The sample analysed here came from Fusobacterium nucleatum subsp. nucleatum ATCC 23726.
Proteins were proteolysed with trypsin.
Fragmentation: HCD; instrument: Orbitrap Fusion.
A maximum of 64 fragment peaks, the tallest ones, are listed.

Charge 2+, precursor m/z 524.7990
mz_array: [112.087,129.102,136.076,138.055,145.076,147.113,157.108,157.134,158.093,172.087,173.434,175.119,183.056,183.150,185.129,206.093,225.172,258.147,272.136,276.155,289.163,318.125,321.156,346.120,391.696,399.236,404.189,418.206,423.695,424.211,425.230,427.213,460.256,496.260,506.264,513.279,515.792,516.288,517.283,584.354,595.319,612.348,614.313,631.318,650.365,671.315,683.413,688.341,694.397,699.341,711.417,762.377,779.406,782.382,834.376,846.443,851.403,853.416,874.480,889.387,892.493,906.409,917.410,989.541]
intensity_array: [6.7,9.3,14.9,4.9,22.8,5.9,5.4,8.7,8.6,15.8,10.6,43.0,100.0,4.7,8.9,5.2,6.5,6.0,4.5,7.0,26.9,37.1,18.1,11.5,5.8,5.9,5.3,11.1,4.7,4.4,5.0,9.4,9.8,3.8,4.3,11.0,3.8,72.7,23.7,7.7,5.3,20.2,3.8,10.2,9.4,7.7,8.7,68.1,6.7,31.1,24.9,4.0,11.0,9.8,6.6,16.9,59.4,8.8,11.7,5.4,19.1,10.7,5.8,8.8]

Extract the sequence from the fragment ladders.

The neutral mass calculated from the precursor m/z 524.7990 and charge 2+ is 1047.583 Da.

From a start of water plus a proton (19.018), the y ions read from the C-terminal end:
y1 175.119: +156.101 = R
y 650.365: +475.246 = residues not identified by this step
y 779.406: +129.041 = E
y 892.493: +113.087 = L/I
From the last y ion to the intact peptide (MH+): 156.10 = R

b series, reading in from the N-terminus, initial value a proton (1.007):
b 399.236: +398.229 = residues not identified by this step
b 513.279: +114.043 = N
b 612.348: +99.069 = V
b 711.417: +99.069 = V
b 874.480: +163.063 = Y
The whole peptide (MH+ - H2O) lies 156.10 above the last b ion, matching R

RLENVVYR is the matched peptide, and its calculated mass is 1047.583 Da. The masses do not tell L from I, so that choice is not read from the ladders.

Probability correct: 99%
Peak identities: 175.119 [y1], 650.365 [y5], 779.406 [y6], 892.493 [y7], 399.236 [b3], 513.279 [b4], 612.348 [b5], 711.417 [b6], 874.480 [b7], 157.108 [y1-H2O], 158.093 [y1-NH3], 321.156 [y2-NH3], 762.377 [y6-NH3], 595.319 [b5-NH3], 694.397 [b6-NH3], 584.354 [a5], 515.792 [precursor-H2O++], 516.288 [precursor-NH3++], 112.087 [immonium R-NH3], 136.076 [immonium Y]